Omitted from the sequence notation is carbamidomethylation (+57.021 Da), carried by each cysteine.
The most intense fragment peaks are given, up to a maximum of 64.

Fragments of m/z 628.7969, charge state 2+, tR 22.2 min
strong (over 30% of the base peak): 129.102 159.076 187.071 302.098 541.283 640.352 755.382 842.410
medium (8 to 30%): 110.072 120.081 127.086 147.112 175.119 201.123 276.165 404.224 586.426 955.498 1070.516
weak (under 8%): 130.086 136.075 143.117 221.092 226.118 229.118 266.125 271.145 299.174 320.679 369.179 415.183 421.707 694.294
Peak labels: 302.098: b3 | 842.410: y7 | 187.071: b2 | 640.352: y5 | 541.283: y4 | 159.076: a2 | 755.382: y6 | 175.119: y1 | 110.072: imm(H) | 201.123: int(LS) | 404.224: y3 | 276.165: y2 | 955.498: y8 | 1070.516: y9 | 229.118: int(DL) | 421.707: y7²⁺ | 320.679: y5²⁺ | 415.183: b4 | 266.125: int(HQ)
Leading candidate: DADLSDVHQTR
P(correct): 99%
Modifications: none
Formula: C50H81N17O21
Calculated mass: 1255.5793 Da
Error: -0.0 ppm
Matched intensity: 77%
Bonds covered: 9 of 10
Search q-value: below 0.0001
Precursor neutral mass: 1255.579 Da

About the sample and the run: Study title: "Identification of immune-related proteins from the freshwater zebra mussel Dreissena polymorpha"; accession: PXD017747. Taxon: Dreissena polymorpha. The protease here was trypsin. For these measurements the instrument was Q Exactive HF.